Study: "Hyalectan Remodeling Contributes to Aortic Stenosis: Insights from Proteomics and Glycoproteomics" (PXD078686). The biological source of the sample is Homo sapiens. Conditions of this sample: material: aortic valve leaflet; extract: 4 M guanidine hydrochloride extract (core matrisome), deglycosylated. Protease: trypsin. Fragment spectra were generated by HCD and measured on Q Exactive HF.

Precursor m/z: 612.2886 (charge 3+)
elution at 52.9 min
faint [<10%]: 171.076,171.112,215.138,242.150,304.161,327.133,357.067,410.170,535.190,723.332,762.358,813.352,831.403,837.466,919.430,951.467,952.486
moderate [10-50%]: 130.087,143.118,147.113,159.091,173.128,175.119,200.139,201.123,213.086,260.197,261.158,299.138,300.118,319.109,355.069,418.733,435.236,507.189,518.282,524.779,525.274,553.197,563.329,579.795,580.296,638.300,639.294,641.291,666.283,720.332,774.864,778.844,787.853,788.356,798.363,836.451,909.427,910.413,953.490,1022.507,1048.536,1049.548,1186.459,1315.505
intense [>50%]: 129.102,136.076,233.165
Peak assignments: 129.102 [y1-H2O]; 130.087 [y1-NH3]; 147.113 [y1]; 233.165 [a2]; 260.197 [y2]; 261.158 [b2]; 518.282 [y4]; 723.332 [y13^2]; 762.358 [y6]; 778.844 [y14-H2O^2]; 787.853 [y14^2]; 788.356 [y14^2 isotope]; 813.352 [b8]; 909.427 [y7]; 1022.507 [y8]
Best hit: FIEGGDGHLFEDEEIK - 99%
Modifications: none
Elemental formula: C82H119N19O29
Precursor error: +1.0 ppm
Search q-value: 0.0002
Precursor neutral mass: 1833.844 Da